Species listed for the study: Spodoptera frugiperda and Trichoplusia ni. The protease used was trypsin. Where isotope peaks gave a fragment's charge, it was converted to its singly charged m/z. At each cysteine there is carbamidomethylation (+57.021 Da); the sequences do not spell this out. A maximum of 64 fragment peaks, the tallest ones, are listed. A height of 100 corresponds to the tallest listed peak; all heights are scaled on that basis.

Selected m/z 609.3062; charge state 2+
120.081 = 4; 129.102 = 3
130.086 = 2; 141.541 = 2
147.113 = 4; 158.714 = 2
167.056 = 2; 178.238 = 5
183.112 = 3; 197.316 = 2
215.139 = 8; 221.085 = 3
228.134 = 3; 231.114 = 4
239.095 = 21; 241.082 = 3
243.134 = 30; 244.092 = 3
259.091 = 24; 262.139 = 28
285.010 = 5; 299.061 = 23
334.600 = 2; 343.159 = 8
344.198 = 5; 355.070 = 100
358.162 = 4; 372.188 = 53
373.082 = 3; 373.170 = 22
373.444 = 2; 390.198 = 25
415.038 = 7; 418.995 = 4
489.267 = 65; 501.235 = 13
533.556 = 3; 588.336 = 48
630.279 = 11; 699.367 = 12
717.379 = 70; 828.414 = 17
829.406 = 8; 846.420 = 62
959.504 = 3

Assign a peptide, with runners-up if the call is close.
{"[-17.0265]-QFLEEVVQDK": 0.99}

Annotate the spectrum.
- 120.081: immonium F
- 129.102: y1-H2O
- 130.086: y1-NH3
- 147.113: y1
- 215.139: internal LE-CO
- 228.134: internal VQ
- 231.114: a2
- 241.082: internal EE-H2O
- 243.134: internal LE
- 244.092: internal QD
- 259.091: internal EE
- 262.139: y2
- 343.159: internal VQD
- 344.198: a3
- 358.162: internal EEV
- 372.188: b3
- 373.170: y3-NH3
- 390.198: y3
- 489.267: y4
- 501.235: b4
- 588.336: y5
- 630.279: b5
- 699.367: y6-H2O
- 717.379: y6
- 828.414: b7
- 846.420: y7
- 959.504: y8

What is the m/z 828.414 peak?
At m/z 828.414: b7, corresponding to the first 7 residues (QFLEEVV), charge 1+.

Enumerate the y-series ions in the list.
y1, y2, y3, y4, y5, y6, y7 and y8.

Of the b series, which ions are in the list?
b3, b4, b5 and b7.

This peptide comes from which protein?
Large ribosomal subunit protein uL3m (LOC113493294, A0A7E5VFE7, Trichoplusia ni), residues 55 to 64.